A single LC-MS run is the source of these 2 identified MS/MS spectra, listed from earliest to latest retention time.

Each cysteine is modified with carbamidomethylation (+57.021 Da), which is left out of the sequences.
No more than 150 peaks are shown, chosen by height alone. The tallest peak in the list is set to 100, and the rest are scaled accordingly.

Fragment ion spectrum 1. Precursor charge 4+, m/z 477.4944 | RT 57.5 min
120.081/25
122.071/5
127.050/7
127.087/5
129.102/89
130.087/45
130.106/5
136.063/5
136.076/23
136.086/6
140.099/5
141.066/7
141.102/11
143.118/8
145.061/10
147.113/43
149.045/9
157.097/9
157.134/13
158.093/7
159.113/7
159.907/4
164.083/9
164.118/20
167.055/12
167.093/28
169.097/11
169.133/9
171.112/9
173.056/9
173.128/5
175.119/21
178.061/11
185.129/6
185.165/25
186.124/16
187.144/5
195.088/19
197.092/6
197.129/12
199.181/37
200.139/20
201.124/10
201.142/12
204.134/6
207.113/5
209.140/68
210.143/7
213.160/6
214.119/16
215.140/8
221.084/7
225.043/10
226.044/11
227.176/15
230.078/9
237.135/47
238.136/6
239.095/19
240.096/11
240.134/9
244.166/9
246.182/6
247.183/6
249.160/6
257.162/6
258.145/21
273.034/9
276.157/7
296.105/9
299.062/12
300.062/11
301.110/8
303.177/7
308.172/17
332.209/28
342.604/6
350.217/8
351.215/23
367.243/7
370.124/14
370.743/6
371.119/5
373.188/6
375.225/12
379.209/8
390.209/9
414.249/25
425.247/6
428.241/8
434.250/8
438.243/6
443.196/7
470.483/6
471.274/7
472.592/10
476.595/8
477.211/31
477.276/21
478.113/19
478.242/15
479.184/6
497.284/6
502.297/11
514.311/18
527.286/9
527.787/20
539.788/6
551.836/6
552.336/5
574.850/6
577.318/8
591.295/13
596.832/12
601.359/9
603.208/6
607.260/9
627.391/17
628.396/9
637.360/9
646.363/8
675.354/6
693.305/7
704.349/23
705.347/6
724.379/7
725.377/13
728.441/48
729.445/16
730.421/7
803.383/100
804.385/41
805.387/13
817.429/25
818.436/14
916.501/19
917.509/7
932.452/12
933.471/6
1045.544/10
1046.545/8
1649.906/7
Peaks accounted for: {"175.119": "y1", "303.177": "y3", "390.209": "y4", "607.260": "y6", "803.383": "y8", "591.295": "y12^2+", "214.119": "b2", "158.093": "y1-NH3", "197.092": "b2-NH3", "186.124": "a2", "804.385": "y8 13C", "805.387": "y8 13C2"}
Match: VNVN[Deamidated]GGAIALGHPVGCSGAR
Certainty: highly likely
Molecular formula: C79H131N27O26S; Calculated monoisotopic mass: 1905.9479 Da; Error: +0.3 ppm; Bond coverage: 7 of 19

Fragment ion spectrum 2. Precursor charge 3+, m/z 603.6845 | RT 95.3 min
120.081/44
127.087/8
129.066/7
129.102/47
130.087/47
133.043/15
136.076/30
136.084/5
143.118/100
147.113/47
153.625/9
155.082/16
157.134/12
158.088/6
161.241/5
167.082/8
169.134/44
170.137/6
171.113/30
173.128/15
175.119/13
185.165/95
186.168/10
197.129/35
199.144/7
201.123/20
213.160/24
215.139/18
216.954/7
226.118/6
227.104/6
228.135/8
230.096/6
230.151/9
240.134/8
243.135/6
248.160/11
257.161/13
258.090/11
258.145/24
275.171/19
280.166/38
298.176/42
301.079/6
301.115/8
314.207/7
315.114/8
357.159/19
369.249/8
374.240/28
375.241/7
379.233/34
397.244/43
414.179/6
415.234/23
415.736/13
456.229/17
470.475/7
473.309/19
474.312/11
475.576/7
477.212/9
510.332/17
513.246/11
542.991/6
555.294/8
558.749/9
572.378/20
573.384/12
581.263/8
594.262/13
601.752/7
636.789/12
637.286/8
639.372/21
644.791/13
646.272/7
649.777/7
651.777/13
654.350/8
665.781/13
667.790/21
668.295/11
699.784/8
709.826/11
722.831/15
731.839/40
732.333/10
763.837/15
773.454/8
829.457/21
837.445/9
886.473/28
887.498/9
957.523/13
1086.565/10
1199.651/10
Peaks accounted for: {"147.113": "y1", "275.171": "y2", "374.240": "y3", "473.309": "y4", "572.378": "y5", "829.457": "y7", "415.234": "y7^2+", "886.473": "y8", "957.523": "y9", "1086.565": "y10", "1199.651": "y11", "213.160": "b2", "510.332": "b5", "129.102": "y1-H2O", "130.087": "y1-NH3", "257.161": "y2-H2O", "258.145": "y2-NH3", "185.165": "a2", "226.118": "int AGP", "280.166": "int PVT-H2O", "298.176": "int PVT", "314.207": "int TVI", "315.114": "int GPC", "357.159": "int PCV", "397.244": "int PVTV", "414.179": "int GPCV", "456.229": "int PCVV", "555.294": "int PCVVV", "639.372": "int PVTVIE", "133.043": "imm(C(cam))", "186.168": "a2 13C", "375.241": "y3 13C", "415.736": "y7^2+ 13C", "474.312": "y4 13C", "573.384": "y5 13C"}
Match: VIPVTVIEAGPCVVVQK isolated at M+1
Certainty: almost certain
Molecular formula: C82H142N20O23S; Calculated monoisotopic mass: 1807.0277 Da; Bond coverage: 12 of 16

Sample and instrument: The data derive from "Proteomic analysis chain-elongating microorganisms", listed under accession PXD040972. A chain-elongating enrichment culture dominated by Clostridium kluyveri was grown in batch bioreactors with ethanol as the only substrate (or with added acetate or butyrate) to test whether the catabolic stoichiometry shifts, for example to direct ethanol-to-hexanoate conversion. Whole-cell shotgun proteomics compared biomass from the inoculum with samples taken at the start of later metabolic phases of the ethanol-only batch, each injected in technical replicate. Sample conditions: organism: Clostridium kluyveri-dominated enrichment culture; material: cell pellet; medium: mineral medium. Peptides were produced with trypsin as the protease. Fragmentation: HCD; instrument: Q Exactive.